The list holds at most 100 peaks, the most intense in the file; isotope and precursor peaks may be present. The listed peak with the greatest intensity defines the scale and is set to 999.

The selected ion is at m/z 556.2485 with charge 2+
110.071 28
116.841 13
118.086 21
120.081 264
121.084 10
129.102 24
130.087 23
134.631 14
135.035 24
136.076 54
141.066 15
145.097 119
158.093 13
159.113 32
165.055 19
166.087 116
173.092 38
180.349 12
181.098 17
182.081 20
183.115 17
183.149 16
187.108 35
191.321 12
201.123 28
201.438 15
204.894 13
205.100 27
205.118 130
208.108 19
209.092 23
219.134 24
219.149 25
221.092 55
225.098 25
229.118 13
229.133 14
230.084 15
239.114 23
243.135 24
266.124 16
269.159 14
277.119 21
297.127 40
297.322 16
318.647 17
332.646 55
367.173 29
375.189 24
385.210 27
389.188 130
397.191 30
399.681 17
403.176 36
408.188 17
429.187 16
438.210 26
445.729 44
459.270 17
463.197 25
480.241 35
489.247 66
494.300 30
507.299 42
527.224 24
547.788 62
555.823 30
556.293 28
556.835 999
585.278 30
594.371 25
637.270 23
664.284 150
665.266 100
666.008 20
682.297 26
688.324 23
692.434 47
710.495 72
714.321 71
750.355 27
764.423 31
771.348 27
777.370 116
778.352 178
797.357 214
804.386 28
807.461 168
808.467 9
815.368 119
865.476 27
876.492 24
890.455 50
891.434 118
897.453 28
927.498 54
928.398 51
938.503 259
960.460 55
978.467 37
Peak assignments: 166.087 y1, 297.127 y2, 239.114 b2, 367.173 b3, 438.210 b4, 585.278 b5, 714.321 b6, 815.368 b7, 408.188 b7++, 797.357 b7-H2O, 928.398 b8-H2O, 110.071 Imm-H, 120.081 Imm-F, 121.084 Imm-F isotope
Candidates, best first: {"THQAFETMF": "99%"}
PTMs: none | Chemical formula: C50H70N12O15S | Theoretical neutral mass: 1110.4804 Da | Mass error: +1.8 ppm | Bonds covered: 7 of 8 | Measured neutral mass: 1110.482 Da | Residues whose order the peaks leave open: T1-H2

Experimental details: Species: Homo sapiens. Conditions of this sample: material: primary tumor tissue (colon); clinical group: colorectal adenocarcinoma; extract: HLA class I peptides (W6/32 immunoprecipitation). Enzyme field: none; sample not digested. Spectra were acquired on Orbitrap Ascend.